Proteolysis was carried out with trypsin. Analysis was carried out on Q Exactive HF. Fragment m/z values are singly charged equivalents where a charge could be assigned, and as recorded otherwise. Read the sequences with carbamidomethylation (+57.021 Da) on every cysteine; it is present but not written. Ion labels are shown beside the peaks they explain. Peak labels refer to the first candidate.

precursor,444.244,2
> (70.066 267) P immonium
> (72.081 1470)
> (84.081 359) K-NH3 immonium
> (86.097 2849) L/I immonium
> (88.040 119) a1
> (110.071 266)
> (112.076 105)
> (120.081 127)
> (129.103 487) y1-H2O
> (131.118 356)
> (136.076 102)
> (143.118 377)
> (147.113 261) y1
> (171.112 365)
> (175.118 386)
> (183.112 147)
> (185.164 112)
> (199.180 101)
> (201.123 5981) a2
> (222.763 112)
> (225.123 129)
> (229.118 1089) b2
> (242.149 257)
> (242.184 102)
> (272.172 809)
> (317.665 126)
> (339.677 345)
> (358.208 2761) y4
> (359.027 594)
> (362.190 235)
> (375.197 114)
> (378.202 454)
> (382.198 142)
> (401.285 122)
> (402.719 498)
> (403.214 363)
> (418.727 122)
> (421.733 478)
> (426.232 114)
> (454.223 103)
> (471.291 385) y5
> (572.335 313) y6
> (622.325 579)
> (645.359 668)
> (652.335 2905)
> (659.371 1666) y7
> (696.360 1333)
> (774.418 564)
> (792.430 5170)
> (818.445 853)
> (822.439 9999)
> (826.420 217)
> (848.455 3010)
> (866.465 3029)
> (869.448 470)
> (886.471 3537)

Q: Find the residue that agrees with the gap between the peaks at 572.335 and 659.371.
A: That is a gap of 87.036, so it matches serine (S) (residue mass 87.032).

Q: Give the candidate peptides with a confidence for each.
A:
- DLSTLPGGK | 99%

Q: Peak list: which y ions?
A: y1, y4, y5, y6 and y7.